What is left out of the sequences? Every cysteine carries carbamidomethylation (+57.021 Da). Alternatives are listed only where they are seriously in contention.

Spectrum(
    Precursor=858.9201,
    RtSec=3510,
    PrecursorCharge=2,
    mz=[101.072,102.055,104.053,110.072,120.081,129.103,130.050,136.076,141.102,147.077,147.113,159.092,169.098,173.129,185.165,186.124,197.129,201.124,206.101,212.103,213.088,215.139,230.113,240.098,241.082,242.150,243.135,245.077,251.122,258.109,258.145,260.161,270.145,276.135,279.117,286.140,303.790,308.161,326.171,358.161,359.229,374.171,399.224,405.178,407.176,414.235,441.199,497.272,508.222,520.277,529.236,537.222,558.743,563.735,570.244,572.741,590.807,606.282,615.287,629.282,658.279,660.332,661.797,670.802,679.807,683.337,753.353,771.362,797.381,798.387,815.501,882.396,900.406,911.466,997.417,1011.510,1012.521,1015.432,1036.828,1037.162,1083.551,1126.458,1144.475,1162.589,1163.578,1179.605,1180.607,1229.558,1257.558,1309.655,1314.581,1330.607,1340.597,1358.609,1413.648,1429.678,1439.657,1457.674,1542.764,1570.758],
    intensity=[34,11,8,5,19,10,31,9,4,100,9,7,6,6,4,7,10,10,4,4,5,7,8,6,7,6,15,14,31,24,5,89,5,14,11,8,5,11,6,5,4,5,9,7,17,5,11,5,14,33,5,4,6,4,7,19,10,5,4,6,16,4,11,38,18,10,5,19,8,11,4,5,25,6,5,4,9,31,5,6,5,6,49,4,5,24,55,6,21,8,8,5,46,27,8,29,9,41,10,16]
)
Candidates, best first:
#1 ERNEELEDELTVLQ (confidence 99%)
Formula: C71H117N19O30 | Theoretical neutral mass: 1715.8214 Da | Bonds covered: 10 of 13 | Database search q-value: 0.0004
Fragment assignments: 147.077: y1 | 260.161: y2 | 1144.475: b9 | 1340.597: b11-H2O | 1457.674: b12 | 670.802: b11-H2O++ | 101.072: Imm-Q | 130.050: y1-NH3 | 1015.432: b8 | 1429.678: a12 | 1358.609: b11 | 900.406: b7 | 1257.558: b10 | 572.741: b9++ | 771.362: b6 | 679.807: b11++ | 658.279: b5 | 1570.758: b13 | 243.135: y2-NH3 | 245.077: internal ED | 508.222: b8++ | 102.055: a1 | 197.129: internal LT-H2O | 1542.764: a13 | 201.124: internal TV | 1439.657: b12-H2O | 215.139: internal LT | 1229.558: a10 | 629.282: b10++ | 242.150: y2-H2O | 173.129: internal TV-CO | 1126.458: b9-H2O | 529.236: b4 | 882.396: b7-H2O | 753.353: b6-H2O | 358.161: internal LED | 1330.607: a11 | 997.417: b8-H2O | 563.735: b9-H2O++ | 359.229: y3

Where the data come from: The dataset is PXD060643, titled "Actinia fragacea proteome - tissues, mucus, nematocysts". The analysed material came from Actinia fragacea. The sample: extract: SDT buffer protein extract, trypsin digest. Proteins were cut into peptides with trypsin. MS2 spectra: HCD, acquired on Q Exactive HF.